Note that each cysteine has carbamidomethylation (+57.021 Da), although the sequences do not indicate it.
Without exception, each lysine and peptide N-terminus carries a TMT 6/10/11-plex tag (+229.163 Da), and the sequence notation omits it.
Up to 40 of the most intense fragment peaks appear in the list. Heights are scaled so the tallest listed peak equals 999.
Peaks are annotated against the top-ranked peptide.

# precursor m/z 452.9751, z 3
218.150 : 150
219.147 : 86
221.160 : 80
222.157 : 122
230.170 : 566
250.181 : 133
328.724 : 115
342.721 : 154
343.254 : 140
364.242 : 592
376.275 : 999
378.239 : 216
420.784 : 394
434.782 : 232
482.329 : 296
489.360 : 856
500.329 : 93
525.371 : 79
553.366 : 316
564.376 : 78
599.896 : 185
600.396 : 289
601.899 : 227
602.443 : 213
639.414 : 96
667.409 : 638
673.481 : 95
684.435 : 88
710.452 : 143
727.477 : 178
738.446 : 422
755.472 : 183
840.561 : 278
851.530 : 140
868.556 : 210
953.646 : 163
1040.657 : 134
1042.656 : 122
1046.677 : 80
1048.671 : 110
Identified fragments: y1 (376.275); y2 (489.360); y3 (602.443); y4 (673.481); b1 (343.254); b2++ (250.181); b4 (684.435); b4++ (342.721); b5 (755.472); b5++ (378.239); b6 (868.556); b6++ (434.782); b2-NH3 (482.329); b3-NH3 (553.366); b4-NH3 (667.409); b5-NH3 (738.446); b6-NH3 (851.530); a5 (727.477); a6 (840.561); whole tag (230.170)
First choice: LRANALIK
Match probability: 0.99
Mods: only the fixed ones
Molecular formula: C56[13C]8H115N15[15N]2O14
Intensity explained: 66%
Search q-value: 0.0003
Measured neutral mass: 1355.903 Da
Order not shown by the fragments: A3-N4

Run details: Taxon: Mus musculus. The sample: run type: fraction series; material: hippocampus; time: 12 months of age; extract: RIPA-insoluble fraction (8 M urea, 2% SDS); tmt mix: wild type and N40K transgenic; fraction: 32. Cleaved with trypsin. Mass spectrometer: Q Exactive HF. Fragmentation method: HCD.